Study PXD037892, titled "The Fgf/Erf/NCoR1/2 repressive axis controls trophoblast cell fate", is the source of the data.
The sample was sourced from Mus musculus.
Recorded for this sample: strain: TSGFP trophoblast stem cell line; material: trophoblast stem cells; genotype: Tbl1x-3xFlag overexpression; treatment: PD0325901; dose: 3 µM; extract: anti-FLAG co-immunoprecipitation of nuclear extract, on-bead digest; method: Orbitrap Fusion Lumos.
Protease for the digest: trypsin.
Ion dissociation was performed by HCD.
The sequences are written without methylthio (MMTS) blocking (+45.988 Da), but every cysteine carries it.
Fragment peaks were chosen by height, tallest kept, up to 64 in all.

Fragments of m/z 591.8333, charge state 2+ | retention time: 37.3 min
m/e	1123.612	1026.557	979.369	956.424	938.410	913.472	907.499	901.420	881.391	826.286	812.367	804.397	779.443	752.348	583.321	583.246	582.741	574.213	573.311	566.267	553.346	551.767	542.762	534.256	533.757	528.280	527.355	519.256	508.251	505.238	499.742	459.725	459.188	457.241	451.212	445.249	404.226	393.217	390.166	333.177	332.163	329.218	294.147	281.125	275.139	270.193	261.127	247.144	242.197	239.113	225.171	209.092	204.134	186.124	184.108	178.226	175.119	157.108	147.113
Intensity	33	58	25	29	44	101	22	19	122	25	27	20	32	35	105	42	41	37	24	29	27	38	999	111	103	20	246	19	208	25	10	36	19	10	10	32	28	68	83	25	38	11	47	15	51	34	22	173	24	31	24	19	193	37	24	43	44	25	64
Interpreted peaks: y1+ +R (175.119), y3+ +QT (404.226), y8+ (913.472), y8++ (457.241), y9+ +I (1026.557), b2+ +RI (270.193), b5+ +PVS (553.346), b7+ +PE (779.443), b8+ +Q (907.499), y1-H2O+ (157.108), b8-H2O++ (445.249), a2+ (242.197), prec-NH3++ (583.321)
Sequence: RIPVSPEQTR
ID confidence: 90%
PTMs: none
Molecular formula: C50H87N17O16
Calculated mass: 1181.6517 Da
Precursor error: +0.3 ppm
Matched intensity: 14%
Bonds covered: 6 of 9
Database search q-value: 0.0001
From protein: Actin-related protein 8 (Actr8, Q8R2S9)
Precursor neutral mass: 1181.652 Da
Order not fixed by the main ion series: P3-S5, P6-E7